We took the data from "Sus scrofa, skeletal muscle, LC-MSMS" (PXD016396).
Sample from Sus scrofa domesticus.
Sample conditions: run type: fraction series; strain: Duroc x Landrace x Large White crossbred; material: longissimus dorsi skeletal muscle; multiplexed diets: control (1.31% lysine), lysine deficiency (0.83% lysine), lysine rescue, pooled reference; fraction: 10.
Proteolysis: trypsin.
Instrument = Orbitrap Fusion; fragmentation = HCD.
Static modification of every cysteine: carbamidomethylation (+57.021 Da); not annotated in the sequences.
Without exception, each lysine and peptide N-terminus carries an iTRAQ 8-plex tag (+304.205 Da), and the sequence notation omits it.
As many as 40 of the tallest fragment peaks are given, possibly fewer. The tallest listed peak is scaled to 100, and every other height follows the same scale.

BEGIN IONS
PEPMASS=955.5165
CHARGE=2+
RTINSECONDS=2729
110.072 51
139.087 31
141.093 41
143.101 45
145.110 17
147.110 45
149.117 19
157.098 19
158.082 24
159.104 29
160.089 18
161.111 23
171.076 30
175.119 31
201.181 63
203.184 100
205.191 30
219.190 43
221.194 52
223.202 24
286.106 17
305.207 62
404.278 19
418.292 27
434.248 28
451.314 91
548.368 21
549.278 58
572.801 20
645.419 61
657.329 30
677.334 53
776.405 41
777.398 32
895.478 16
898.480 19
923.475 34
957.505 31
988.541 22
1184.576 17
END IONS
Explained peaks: y1 at 451.31, y2 at 548.37, y3 at 645.42, b1 at 434.25, b2 at 549.28, b3 at 677.33, b4 at 776.41, b5 at 923.48, a5 at 895.48
Suggested sequence: EDQVFPMNPPK - near certain
Formula: C72[13C]14H136N20[15N]2O24S | Precursor error: -2.3 ppm | Share of listed intensity explained: 28% | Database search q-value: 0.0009 | Neutral mass: 1909.018 Da | Residues the ladder does not order: P6-N8